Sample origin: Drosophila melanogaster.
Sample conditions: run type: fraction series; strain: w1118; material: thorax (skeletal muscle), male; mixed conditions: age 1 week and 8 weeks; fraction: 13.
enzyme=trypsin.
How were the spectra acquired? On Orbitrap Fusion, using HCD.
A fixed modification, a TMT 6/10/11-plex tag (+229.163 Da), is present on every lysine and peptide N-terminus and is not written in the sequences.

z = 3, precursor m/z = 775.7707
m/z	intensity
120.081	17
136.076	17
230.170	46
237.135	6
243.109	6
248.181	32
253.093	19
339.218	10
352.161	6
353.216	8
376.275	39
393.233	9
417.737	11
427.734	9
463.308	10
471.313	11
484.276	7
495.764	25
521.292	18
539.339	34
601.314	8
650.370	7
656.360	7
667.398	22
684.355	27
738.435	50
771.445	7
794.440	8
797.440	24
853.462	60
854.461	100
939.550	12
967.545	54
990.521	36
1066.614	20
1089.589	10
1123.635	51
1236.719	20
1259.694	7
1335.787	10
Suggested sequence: YQYLGIVGLVHDAQYK, probability 99%
Molecular formula: C104[13C]8H171N23[15N]2O28
Calculated monoisotopic mass: 2324.2934 Da
Precursor error: -1.4 ppm
Intensity explained: 84%
Bond coverage: 15 of 15
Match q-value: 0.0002
Source protein: Carbonyl reductase, isoform A (Ppdh, Q7K0F7)
Position in protein: 40-55
Neutral mass: 2324.290 Da
Stretches of unproven order: none
Fragment annotation:
immonium Y 136.08
tag ion 230.17
internal VH 237.14
internal HD 253.09
internal VHD 352.16
y1 376.28
b1 393.23
y6^2+ 495.76
b2 521.29
y2 539.34
y3-NH3 650.37
a3 656.36
y3 667.40
b3 684.36
y4 738.44
b12^2+ 794.44
b4 797.44
y5 853.46
b5 854.46
a6 939.55
b6 967.55
y6 990.52
b7 1066.61
y7 1089.59
b8 1123.64
b9 1236.72
y9 1259.69
b10 1335.79